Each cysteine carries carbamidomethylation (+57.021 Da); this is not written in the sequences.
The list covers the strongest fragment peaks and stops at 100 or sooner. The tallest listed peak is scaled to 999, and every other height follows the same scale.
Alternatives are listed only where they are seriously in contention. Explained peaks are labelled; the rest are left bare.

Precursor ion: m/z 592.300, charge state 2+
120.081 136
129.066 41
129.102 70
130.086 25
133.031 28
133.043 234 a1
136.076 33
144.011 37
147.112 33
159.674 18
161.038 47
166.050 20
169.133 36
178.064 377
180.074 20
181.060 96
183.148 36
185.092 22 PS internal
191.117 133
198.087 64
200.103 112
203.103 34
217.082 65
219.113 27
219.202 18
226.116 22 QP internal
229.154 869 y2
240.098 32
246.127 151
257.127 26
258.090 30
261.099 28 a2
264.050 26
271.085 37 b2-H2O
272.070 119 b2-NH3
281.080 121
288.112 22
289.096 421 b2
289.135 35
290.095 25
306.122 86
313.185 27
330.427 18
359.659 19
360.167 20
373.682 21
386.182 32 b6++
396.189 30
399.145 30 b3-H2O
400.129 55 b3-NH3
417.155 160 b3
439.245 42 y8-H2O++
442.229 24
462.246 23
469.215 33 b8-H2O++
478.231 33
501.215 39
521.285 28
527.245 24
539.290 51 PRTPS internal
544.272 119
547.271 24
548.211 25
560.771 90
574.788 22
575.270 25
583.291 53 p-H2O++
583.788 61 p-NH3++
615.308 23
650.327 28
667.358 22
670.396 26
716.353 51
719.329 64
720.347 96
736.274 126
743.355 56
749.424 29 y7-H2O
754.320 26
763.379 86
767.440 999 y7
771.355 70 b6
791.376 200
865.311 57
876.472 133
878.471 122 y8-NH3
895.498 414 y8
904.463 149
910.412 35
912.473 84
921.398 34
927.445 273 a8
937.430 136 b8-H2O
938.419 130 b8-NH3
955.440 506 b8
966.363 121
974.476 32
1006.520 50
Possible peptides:
#1 CQQPRTPSPL	confident
Modified residues: only the fixed ones
Theoretical neutral mass: 1182.5815 Da
Cleavages seen: 4 of 9
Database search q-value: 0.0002
Protein match: Lymphocyte-specific protein 1 (LSP1, P33241)
Position in protein: 170-179
Neutral mass: 1182.585 Da
Specificity: one end was not made by the enzyme
Order not shown by the fragments: C1-Q2, P4-T6, P7-S8, P9-L10

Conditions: The sample analysed here came from Homo sapiens. Sample conditions: material: L-PRF conditioned medium; extract: conditioned medium, 3 kDa ultrafiltration. Protease used: trypsin. Tandem mass spectra were obtained on LTQ Orbitrap Elite by means of HCD fragmentation.